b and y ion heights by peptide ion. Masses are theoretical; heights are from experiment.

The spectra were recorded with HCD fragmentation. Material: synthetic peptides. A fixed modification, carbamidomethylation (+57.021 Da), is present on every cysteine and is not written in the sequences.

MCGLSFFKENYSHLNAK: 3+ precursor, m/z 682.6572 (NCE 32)
877.947:1000 [y15++]
957.962:490 [y16++]
792.894:480 [y13++]
292.078:390 [b2]
349.100:330 [b3]
332.193:230 [y3]
1075.517:210 [y9]
669.368:190 [y6]
675.844:190 [y11++]
946.474:170 [y8]
445.277:160 [y4]
749.378:160 [y12++]
849.436:160 [y14++]
602.309:150 [y10++]
147.113:140 [y1]
582.336:130 [y5]
1203.612:120 [y10]
218.150:100 [y2]
832.431:100 [y7]
1350.680:70 [y11]
291.672:20 [y5++]

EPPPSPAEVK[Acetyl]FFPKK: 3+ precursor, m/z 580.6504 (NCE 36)
372.261:1000 [y3]
757.424:510 [y13++]
616.856:420 [y10++]
836.503:360 [y6]
519.329:330 [y4]
666.397:310 [y5]
147.113:270 [y1]
935.571:190 [y7]
1064.614:180 [y8]
1232.704:180 [y10]
275.208:150 [y2]
708.898:130 [y12++]
1135.651:130 [y9]
660.372:100 [y11++]
227.103:90 [b2]
568.329:50 [y9++]
1319.736:50 [y11]
1416.789:50 [y12]
418.755:40 [y6++]
532.811:30 [y8++]

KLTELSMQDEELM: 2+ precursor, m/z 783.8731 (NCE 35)
150.058:1000 [y1]
263.142:869 [y2]
1304.604:590 [b11]
585.361:574 [b5]
1046.519:410 [b9]
803.433:377 [b7]
1175.561:361 [b10]
931.492:328 [b8]
672.393:279 [b6]
242.186:164 [b2]
472.277:164 [b4]
343.234:131 [b3]
523.763:115 [b9++]
392.185:66 [y3]
588.284:49 [b10++]
652.806:49 [b11++]

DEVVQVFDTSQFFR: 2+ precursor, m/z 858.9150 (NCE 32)
245.077:1000 [b2]
344.145:830 [b3]
1047.489:760 [y8]
1146.558:450 [y9]
1274.616:390 [y10]
785.394:340 [y6]
900.421:240 [y7]
443.214:200 [b4]
1373.685:160 [y11]
684.346:100 [y5]
175.119:90 [y1]
469.256:90 [y3]
571.272:90 [b5]
322.187:60 [y2]
597.314:60 [y4]
670.341:50 [b6]

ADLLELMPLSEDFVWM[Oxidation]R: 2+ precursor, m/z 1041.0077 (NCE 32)
1295.609:1000 [y10]
300.155:627 [b3]
542.282:451 [b5]
655.366:255 [b6]
1426.649:235 [y11]
413.239:216 [b4]
754.370:157 [y5]
175.119:137 [y1]
508.234:118 [y3]
1085.472:118 [y8]
1539.733:98 [y12]
648.308:78 [y10++]
187.071:59 [b2]
607.302:59 [y4]
869.397:59 [y6]
1668.776:59 [y13]
322.154:39 [y2]
786.407:39 [b7]
998.440:39 [y7]
1198.556:39 [y9]
770.370:20 [y12++]

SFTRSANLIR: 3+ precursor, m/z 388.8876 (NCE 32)
465.778:1000 [y8++]
175.119:270 [y1]
539.312:210 [y9++]
673.399:160 [y6]
288.203:130 [y2]
515.330:100 [y4]
401.287:90 [y3]
415.254:60 [y7++]
235.108:40 [b2]
586.367:40 [y5]
764.369:30 [b7]
492.257:20 [b4]
579.289:20 [b5]
650.326:20 [b6]